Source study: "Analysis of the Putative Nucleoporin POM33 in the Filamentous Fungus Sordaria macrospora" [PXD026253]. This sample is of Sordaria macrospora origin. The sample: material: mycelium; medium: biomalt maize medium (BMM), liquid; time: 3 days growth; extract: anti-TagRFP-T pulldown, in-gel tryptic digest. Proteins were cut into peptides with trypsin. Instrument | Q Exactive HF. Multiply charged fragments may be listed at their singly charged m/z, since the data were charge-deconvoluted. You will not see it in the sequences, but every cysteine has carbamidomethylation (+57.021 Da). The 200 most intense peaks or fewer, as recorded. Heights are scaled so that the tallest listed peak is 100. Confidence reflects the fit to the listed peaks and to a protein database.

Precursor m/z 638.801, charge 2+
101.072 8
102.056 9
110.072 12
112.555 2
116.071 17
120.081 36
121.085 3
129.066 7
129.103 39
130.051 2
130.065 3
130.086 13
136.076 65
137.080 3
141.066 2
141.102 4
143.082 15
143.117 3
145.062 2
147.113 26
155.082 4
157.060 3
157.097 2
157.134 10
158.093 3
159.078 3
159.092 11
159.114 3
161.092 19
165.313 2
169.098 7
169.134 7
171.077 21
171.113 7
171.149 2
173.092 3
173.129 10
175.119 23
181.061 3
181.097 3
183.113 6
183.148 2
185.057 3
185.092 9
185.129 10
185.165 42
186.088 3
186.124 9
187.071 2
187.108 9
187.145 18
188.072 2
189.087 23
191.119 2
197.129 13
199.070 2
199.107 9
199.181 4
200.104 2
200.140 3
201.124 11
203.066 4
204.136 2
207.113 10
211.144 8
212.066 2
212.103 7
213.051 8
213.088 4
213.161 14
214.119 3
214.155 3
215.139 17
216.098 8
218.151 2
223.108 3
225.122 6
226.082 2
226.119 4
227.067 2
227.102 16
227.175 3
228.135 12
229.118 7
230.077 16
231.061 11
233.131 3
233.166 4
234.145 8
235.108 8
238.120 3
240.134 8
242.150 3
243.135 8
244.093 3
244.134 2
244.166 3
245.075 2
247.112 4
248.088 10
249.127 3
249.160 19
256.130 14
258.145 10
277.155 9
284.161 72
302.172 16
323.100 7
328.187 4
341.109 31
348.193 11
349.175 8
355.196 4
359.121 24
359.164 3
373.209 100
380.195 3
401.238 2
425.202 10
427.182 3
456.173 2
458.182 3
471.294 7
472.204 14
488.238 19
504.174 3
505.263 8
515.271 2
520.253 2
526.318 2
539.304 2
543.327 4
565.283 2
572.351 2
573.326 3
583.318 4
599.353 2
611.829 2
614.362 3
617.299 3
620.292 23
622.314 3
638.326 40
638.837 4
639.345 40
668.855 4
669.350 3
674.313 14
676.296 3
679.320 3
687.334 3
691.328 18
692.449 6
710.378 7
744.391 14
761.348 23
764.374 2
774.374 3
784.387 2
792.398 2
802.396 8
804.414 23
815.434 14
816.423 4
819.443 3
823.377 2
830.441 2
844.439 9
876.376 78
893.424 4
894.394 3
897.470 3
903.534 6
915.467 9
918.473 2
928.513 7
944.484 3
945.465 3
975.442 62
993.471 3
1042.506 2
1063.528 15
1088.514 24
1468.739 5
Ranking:
1) STLVDSWDPEK | fairly confident, 90%
Chemical formula: C56H85N13O21
Theoretical neutral mass: 1275.5983 Da
Explained intensity: 32%
Source protein: Oxysterol-binding protein (SMACR_04218, A0A8S8ZQZ7)
Observed mass: 1275.587 Da
Order not shown by the fragments: S1-T2, P9-E10
Fragment assignments: y1 at 147.113; y3 at 373.209; y4 at 488.238; y5 at 674.313; y6 at 761.348; y7 at 876.376; y8 at 975.442; b2 at 189.087; b3 at 302.172; b4 at 401.238; y1-H2O at 129.103; y1-NH3 at 130.086; y2-H2O at 258.145; y3-H2O at 355.196; b2-H2O at 171.077; b3-H2O at 284.161; a2 at 161.092; internal-LVD at 328.187; internal-DSWD at 504.174; imm E at 102.056; imm W at 159.092